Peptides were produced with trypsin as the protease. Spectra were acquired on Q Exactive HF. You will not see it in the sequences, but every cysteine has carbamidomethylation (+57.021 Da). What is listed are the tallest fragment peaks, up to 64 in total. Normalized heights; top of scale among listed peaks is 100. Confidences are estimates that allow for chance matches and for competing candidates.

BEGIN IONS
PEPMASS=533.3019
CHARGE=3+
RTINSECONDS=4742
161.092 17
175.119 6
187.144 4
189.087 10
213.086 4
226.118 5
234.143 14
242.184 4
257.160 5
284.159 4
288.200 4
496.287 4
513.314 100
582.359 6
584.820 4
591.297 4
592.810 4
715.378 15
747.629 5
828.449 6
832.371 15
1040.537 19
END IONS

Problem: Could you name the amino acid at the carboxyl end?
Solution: R, arginine.

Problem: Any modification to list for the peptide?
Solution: No.

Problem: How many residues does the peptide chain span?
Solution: 14 amino acid residues.

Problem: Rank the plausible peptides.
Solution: STLKKPDLSDPQLR (very high, 99%)

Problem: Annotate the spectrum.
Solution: {"a(2)": 161.092, "y(1)": 175.119, "b(2)": 189.087, "int(PD)": 213.086, "int(PQ)": 226.118, "int(LK)": 242.184, "y(4)²⁺": 257.160, "b(3)-H2O": 284.159, "y(2)": 288.200, "y(4)-NH3": 496.287, "y(4)": 513.314, "y(10)²⁺": 584.820, "y(6)": 715.378, "y(7)": 828.449, "y(9)": 1040.537}